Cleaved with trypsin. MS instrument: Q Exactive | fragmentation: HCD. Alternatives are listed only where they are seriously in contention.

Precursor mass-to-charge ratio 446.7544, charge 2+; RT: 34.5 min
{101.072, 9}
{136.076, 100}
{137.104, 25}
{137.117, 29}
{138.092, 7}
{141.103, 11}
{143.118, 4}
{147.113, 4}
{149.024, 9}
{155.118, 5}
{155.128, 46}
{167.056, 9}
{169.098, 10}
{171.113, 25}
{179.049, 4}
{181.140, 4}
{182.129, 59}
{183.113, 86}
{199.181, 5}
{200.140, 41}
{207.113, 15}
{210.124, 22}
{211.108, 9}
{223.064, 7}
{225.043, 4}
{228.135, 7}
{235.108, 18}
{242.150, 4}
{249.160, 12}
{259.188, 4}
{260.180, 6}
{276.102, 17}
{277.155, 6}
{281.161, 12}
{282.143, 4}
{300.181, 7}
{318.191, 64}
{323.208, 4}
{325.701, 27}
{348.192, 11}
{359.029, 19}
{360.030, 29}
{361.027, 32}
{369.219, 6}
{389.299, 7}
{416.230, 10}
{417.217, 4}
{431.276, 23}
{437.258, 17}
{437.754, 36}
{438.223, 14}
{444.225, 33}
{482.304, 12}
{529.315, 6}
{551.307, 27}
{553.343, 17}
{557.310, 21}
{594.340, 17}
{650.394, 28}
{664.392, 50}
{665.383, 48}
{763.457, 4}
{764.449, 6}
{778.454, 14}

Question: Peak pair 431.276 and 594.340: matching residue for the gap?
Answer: The gap amounts to 163.064; the matching residue is tyrosine (Y) at residue mass 163.063.

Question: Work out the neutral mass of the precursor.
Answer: Taking the proton mass 1.00728 off the m/z and then multiplying by 2 gives 891.494 Da.

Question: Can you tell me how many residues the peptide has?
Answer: 7 amino acid residues.

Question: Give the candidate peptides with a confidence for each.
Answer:
#1 QVAYIYK[Label:13C(6)15N(2)] (prob. 99%)

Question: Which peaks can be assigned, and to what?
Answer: 101.072 -> a1 | 136.076 -> Y immonium | 137.117 -> y1-H2O | 143.118 -> int(VA-CO) | 155.128 -> y1 | 171.113 -> int(VA) | 200.140 -> a2 | 207.113 -> int(AY-CO) | 210.124 -> b2-H2O | 211.108 -> b2-NH3 | 228.135 -> b2 | 235.108 -> int(AY) | 249.160 -> int(YI-CO) | 277.155 -> int(YI) | 281.161 -> b3-H2O | 282.143 -> b3-NH3 | 300.181 -> y2-H2O | 318.191 -> y2 | 348.192 -> int(AYI) | 431.276 -> y3 | 437.754 -> prec-H2O++ | 444.225 -> b4-H2O | 557.310 -> b5-H2O | 594.340 -> y4 | 665.383 -> y5 | 764.449 -> y6

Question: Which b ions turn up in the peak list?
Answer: b2.

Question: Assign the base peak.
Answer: The peak at m/z 136.076 is Y immonium: the immonium ion of tyrosine.

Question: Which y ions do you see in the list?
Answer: y1, y2, y3, y4, y5 and y6.